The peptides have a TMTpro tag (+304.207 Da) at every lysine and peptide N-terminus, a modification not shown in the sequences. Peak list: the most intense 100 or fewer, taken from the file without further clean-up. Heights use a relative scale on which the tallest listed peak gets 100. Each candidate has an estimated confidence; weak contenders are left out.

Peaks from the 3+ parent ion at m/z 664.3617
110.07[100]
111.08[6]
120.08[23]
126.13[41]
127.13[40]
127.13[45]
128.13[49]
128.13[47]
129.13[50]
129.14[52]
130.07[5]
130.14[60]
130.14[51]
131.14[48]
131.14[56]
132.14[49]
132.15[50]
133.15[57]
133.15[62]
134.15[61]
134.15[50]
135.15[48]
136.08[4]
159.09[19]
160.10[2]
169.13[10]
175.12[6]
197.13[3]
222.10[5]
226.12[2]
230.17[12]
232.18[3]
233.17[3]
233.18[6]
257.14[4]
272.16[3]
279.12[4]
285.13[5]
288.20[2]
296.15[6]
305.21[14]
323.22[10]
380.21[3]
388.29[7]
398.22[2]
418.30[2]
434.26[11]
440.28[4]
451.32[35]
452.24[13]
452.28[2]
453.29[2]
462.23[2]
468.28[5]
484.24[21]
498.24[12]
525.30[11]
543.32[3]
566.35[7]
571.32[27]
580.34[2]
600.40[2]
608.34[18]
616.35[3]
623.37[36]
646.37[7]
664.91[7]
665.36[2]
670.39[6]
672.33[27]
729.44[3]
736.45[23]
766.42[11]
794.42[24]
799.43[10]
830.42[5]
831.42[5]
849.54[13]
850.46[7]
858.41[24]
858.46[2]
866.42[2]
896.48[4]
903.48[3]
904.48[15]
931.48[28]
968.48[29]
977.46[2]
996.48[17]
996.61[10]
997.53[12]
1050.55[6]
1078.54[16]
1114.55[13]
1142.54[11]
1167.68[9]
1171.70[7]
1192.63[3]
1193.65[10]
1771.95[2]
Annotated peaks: immonium H at 110.07; immonium H isotope at 111.08; immonium F at 120.08; tag reporter at 126.13; tag reporter at 127.13; tag reporter at 127.13; tag reporter at 128.13; tag reporter at 128.13; tag reporter at 129.13; tag reporter at 129.14; tag reporter at 130.14; tag reporter at 130.14; tag reporter at 131.14; tag reporter at 131.14; tag reporter at 132.14; tag reporter at 132.15; tag reporter at 133.15; tag reporter at 133.15; tag reporter at 134.15; tag reporter at 134.15; tag reporter at 135.15; immonium Y at 136.08; immonium W at 159.09; immonium W isotope at 160.10; internal-HF-CO at 257.14; internal-HF at 285.13; tag ion at 305.21; internal-HFL at 398.22; a1+ at 440.28; y1+ at 451.32; b1+ at 468.28; b5++ at 498.24; b2+ at 525.30; y2+ at 566.35; b3-CH4SO+ at 608.34; y3+ at 623.37; b3+ at 672.33; y4+ at 736.45; b4-CH4SO+ at 794.42; a4+ at 830.42; y5+ at 849.54; b4+ at 858.41; b5-CH4SO+ at 931.48; b5-H2O+ at 977.46; y6+ at 996.61; b6-CH4SO+ at 1078.54; a6+ at 1114.55; b6+ at 1142.54
Sequence: YGM(ox)WHFLLGDK
Estimated probability: 99%
Could also be: nothing close
Mods: oxidation on M3
Chemical formula: C82[13C]14H141N17[15N]4O22S
Precursor mass error: +0.0 ppm
Share of listed intensity explained: 80%
Bond coverage: 10 of 10
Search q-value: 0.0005
From protein: NADH dehydrogenase [ubiquinone] 1 alpha subcomplex subunit 10, mitochondrial (NDUFA10, O95299)
Location: 38-48
Order taken from the database: none

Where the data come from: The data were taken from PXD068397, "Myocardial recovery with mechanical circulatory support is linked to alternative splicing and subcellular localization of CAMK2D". The biological material was derived from Homo sapiens. Heart tissue reduced/alkylated (TCEP, chloroacetamide), SP3 Lys-C/trypsin digestion, TiO2 then Fe-NTA phosphopeptide enrichment, TMTpro labelling, high-pH reversed-phase fractionation into 12 fractions, nanoLC C18 on Q Exactive HF-X, DDA top15 HCD. Protease used: trypsin. Which instrument? Q Exactive HF-X. Multiply charged fragments may be listed at their singly charged m/z, since the data were charge-deconvoluted.